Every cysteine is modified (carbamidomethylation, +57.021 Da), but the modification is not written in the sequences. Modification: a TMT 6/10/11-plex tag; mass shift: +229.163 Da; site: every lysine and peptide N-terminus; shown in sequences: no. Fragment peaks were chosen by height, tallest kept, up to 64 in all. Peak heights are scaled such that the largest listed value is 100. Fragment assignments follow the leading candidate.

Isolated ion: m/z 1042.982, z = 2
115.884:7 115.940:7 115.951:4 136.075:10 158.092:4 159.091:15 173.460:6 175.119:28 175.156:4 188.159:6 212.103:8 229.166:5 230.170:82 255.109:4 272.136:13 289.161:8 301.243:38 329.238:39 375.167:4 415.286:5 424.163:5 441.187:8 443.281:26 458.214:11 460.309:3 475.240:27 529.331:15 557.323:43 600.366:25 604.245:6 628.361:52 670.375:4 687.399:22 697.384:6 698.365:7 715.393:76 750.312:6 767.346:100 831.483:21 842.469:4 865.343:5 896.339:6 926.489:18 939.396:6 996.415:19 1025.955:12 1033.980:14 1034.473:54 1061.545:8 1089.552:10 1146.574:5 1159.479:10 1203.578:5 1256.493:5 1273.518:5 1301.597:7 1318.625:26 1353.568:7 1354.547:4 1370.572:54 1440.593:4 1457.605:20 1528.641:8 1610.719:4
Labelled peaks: {"y1 +R": 175.12, "y2 +N": 289.16, "y3 +W": 475.24, "y5 +YE": 767.35, "y7 +GD": 939.40, "y8 +G": 996.42, "y9 +Y": 1159.48, "y10 +N": 1273.52, "y11 +P": 1370.57, "y12 +S": 1457.61, "y13 +A": 1528.64, "b1 +V": 329.24, "b2 +N": 443.28, "b3 +N": 557.32, "b4 +A": 628.36, "b5 +S": 715.39, "b7 +PN": 926.49, "b8 +Y": 1089.55, "b9 +G": 1146.57, "b11 +GD": 1318.63, "b13 +YE": 1610.72, "y1-NH3": 158.09, "y2-NH3": 272.14, "y3-NH3": 458.21, "y5-NH3": 750.31, "y6-NH3": 865.34, "y10-NH3": 1256.49, "b5-H2O": 697.38, "b5-NH3": 698.37, "b11-NH3": 1301.60, "a1": 301.24, "a2": 415.29, "a3": 529.33, "a4": 600.37, "a5": 687.40, "precursor-H2O++": 1033.98, "precursor-NH3++": 1034.47, "PN internal": 212.10, "PNY internal": 375.17, "imm(Y)": 136.08, "imm(W)": 159.09, "cleaved tag": 230.17}
Putative IDs:
1) VNNASPNYGGDYEWNR - confident, 99%
Chemical formula: C88[13C]4H130N25[15N]O30; Calculated mass: 2083.9551 Da; Matched intensity: 87%; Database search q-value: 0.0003; Measured neutral mass: 2083.949 Da; Residues the ladder does not order: G10-D11, Y12-E13

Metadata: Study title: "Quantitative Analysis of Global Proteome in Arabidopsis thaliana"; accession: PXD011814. Sample species: Arabidopsis thaliana. Experimental condition: material: seedling. The proteins were cleaved with trypsin. Recorded with HCD fragmentation (instrument: Q Exactive).